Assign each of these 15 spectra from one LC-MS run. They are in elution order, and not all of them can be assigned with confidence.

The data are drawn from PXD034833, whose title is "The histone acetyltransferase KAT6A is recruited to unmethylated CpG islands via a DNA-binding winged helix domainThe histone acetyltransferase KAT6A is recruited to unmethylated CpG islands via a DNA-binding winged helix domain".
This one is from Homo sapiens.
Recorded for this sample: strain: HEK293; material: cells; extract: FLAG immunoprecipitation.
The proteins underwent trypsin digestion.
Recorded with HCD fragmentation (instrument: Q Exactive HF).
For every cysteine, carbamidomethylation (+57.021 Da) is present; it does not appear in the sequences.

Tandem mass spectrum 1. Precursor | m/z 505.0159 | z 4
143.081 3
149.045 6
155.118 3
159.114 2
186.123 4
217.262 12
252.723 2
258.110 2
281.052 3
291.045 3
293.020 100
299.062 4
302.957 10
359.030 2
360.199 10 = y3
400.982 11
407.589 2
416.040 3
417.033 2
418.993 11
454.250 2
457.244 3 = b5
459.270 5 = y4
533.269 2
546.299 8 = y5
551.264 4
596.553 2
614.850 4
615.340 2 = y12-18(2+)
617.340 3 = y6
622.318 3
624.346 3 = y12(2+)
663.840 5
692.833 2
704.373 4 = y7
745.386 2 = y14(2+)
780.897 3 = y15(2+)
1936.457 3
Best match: KADAAANQGKKTESASVQGR
How sure: fairly high, 90%

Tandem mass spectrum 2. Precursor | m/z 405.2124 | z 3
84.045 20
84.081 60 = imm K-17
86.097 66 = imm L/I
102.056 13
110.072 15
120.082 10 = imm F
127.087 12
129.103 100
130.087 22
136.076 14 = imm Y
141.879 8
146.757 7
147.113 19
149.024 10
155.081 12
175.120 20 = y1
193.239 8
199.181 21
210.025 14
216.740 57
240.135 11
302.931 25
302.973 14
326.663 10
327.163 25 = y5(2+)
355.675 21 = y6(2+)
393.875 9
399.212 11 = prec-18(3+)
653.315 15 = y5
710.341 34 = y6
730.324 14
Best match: KFDLGSYDIR
How sure: fairly high, 90%

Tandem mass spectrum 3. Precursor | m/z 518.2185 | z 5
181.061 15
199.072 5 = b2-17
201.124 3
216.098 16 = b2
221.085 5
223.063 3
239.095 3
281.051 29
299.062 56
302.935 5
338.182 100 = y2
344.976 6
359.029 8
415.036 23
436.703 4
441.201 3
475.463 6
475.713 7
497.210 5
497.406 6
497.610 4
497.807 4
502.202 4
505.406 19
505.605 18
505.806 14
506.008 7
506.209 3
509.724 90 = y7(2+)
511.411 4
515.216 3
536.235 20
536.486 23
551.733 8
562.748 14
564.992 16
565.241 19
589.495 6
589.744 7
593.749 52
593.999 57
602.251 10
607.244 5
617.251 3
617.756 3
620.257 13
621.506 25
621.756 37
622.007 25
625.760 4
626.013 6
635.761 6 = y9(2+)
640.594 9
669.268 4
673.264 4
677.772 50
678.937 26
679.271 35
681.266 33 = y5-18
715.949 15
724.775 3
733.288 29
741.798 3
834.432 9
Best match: SQDDGGENRSRDHDYRDMDYR
How sure: low, 60%
Alternatives: something unlisted [low, 40%]

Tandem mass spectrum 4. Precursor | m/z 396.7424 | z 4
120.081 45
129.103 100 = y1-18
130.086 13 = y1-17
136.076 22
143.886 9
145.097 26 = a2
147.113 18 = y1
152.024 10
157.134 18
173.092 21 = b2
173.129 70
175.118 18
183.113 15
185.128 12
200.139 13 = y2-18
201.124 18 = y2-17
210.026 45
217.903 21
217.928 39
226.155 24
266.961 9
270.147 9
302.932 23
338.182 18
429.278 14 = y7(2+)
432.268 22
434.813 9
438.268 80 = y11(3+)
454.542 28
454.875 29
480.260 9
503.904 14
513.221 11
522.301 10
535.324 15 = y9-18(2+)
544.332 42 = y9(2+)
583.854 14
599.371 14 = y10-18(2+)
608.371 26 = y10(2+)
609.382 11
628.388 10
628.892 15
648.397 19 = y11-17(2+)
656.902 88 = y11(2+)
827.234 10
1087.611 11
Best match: ATVPKTEIREKLAK
How sure: fairly high, 90%

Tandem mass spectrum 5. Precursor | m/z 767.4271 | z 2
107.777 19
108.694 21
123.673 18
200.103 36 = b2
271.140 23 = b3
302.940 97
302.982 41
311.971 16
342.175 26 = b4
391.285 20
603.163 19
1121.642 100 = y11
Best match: AQAAAPASVPAQAPKR
How sure: fairly high, 90%

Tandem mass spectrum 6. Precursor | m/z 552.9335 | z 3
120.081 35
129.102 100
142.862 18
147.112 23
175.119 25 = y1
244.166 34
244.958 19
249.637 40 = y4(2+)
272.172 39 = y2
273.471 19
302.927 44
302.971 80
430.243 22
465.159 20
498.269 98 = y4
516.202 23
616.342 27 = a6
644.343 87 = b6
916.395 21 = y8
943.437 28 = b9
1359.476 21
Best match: RASISEPSDTDPEPR
How sure: fairly high, 90%

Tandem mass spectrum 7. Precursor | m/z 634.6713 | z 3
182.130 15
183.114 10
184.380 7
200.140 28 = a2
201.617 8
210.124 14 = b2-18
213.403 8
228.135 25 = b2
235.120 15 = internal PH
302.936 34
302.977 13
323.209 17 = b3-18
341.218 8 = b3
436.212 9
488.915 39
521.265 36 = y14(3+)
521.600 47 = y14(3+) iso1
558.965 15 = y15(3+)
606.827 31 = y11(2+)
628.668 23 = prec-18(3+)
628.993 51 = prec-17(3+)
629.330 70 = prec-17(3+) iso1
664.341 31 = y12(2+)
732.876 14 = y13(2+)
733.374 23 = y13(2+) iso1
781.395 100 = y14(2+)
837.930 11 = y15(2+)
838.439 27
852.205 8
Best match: QVLPHDSLPANSQPSRR
How sure: fairly high, 90%

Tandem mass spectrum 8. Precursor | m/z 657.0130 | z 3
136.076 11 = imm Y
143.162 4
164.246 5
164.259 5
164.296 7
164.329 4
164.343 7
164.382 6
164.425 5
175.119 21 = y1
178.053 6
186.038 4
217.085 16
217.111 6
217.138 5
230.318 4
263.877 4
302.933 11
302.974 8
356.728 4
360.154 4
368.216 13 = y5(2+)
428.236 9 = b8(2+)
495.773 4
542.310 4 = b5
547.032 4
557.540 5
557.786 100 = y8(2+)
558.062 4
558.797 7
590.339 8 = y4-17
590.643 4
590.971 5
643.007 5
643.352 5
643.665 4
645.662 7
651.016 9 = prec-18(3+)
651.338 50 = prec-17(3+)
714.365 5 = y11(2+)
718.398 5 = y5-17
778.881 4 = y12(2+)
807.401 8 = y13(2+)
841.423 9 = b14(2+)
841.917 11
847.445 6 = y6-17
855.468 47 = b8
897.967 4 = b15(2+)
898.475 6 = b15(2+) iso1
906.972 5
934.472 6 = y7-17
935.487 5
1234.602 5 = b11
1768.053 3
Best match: KARGEVVDYSEQYRIR
How sure: fairly high, 90%

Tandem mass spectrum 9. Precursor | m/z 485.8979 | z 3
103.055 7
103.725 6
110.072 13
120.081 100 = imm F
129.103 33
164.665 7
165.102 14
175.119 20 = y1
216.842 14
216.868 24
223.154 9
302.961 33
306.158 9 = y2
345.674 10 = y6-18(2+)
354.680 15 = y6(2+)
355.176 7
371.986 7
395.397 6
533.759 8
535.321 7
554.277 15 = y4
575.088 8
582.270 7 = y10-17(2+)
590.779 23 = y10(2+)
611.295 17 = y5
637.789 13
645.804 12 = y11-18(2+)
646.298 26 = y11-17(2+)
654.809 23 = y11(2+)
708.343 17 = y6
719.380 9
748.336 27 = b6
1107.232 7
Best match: FQDRSNPGTFMR
How sure: high, 99%

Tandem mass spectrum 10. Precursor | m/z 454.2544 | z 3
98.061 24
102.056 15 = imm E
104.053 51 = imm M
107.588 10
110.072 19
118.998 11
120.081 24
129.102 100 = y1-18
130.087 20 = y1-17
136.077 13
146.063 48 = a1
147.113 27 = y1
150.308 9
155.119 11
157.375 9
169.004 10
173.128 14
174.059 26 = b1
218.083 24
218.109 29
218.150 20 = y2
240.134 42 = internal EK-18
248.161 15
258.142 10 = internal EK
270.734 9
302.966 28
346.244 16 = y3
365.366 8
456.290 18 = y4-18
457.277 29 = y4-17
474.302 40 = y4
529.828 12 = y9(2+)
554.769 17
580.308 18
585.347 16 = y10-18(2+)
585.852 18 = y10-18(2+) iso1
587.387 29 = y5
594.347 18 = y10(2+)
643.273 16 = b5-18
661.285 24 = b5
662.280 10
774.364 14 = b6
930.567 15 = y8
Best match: (ac)-MEKTELIQKAK
How sure: high, 99%

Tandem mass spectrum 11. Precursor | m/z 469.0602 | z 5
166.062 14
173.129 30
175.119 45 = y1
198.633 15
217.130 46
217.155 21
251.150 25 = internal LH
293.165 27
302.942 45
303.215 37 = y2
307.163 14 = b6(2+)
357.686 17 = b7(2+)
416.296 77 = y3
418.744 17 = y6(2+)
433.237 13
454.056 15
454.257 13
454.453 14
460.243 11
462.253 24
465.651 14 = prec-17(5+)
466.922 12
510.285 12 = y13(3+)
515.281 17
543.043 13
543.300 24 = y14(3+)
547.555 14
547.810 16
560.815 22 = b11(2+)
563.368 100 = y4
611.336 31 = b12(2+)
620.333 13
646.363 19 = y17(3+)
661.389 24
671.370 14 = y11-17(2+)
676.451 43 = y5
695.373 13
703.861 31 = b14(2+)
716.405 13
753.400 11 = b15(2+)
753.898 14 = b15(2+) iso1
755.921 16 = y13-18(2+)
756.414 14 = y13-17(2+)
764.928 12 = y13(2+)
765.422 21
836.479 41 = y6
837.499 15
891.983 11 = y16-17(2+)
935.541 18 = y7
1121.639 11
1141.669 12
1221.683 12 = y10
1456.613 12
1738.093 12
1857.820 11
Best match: GPLHHATVLGHTGQVCLFLKR
How sure: high, 99%

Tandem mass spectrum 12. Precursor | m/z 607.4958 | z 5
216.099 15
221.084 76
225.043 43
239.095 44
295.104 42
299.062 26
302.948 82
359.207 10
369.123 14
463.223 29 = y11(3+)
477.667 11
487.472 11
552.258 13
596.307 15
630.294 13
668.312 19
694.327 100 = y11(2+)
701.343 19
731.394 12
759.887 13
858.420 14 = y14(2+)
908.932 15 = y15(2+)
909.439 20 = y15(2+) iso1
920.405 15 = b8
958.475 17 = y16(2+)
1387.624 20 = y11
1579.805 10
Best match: INNACFEAVVVTNTIPQEDKMKHCSK
How sure: low, 60%
Alternatives: something unlisted [low, 40%]

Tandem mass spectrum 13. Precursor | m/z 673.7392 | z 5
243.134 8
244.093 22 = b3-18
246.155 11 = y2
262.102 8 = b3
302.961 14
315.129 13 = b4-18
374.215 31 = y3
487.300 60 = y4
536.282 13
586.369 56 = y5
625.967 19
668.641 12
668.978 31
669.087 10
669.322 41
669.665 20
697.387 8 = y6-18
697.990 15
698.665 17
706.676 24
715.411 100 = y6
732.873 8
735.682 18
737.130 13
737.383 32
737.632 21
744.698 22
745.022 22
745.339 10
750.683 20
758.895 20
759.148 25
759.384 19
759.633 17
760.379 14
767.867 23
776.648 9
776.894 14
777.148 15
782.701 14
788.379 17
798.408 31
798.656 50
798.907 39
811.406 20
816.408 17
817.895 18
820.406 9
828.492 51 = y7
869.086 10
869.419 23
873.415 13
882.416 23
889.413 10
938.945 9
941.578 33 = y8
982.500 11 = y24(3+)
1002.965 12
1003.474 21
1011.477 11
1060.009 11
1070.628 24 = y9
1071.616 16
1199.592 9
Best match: SSSASPQEQDQDRRKDWGHVELLEVLQAR
How sure: fairly high, 90%

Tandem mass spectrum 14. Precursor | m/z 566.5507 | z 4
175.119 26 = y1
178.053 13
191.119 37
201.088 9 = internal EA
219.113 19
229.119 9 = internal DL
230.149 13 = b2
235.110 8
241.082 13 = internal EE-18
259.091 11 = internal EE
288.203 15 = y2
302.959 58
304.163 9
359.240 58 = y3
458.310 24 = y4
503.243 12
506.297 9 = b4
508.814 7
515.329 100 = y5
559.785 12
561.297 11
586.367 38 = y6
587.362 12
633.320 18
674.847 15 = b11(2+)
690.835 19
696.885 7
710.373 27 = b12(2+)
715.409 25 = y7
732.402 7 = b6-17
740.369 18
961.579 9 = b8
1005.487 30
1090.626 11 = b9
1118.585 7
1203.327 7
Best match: TKYLKDLVEEEAEEAGVALR
How sure: high, 99%

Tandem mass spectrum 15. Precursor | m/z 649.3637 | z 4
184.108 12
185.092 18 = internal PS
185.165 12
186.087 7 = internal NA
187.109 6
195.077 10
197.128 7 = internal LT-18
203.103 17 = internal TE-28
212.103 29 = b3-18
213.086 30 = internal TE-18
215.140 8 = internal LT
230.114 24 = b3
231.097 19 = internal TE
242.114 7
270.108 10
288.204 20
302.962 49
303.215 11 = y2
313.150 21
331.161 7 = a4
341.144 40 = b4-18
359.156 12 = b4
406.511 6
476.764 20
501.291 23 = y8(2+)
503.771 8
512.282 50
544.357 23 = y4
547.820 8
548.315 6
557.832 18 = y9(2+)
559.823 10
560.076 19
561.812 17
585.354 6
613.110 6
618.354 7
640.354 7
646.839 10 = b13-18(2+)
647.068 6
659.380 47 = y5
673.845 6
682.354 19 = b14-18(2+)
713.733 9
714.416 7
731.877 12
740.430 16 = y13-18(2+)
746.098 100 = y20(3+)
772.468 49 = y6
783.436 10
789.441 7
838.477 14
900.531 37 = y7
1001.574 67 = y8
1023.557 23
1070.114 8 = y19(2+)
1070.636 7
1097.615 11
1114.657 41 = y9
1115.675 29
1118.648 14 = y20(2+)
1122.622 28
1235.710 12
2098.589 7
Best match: AGTEPSDAIRVVNAVLTQIDQIKR
How sure: fairly high, 90%